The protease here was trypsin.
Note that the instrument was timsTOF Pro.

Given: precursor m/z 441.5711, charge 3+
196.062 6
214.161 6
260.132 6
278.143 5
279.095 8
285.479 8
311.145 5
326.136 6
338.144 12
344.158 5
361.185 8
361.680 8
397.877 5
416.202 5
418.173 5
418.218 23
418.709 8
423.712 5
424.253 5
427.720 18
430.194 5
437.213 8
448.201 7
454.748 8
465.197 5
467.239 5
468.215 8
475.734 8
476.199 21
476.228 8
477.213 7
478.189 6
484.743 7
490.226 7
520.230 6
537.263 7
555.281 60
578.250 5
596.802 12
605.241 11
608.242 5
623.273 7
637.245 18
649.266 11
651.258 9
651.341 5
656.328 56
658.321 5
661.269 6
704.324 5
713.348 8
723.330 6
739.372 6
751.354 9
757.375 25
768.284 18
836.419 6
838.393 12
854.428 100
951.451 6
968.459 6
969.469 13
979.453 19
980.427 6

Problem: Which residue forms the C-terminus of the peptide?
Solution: R (arginine).

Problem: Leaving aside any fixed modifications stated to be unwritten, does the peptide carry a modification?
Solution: No, there is none to report.

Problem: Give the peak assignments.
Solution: y3 = 418.218; y4 = 555.281; y4^2 = 278.143; y5 = 656.328; y6 = 757.375; y7 = 854.428; y7^2 = 427.720; y8 = 968.459; y8^2 = 484.743; y6-H2O = 739.372; y7-H2O = 836.419; y7-H2O^2 = 418.709; y8-NH3 = 951.451; y8-H2O^2 = 475.734; y8-NH3^2 = 476.228; y10-NH3^2 = 596.802; int PTTH = 437.213

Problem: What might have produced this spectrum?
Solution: LQINPTTHGWR
How sure: firm, 99%

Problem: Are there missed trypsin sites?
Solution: None were missed.

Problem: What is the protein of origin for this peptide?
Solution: TOM1-like protein 2 (EDS130_LOCUS23257, A0A814TK50, Adineta ricciae), residues 59 to 69 (other genes whose proteins hold it: 2).

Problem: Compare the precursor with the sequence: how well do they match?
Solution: The calculated m/z is 441.5703, so the error is +1.8 ppm.

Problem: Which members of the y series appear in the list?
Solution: y3, y4, y5, y6, y7 and y8.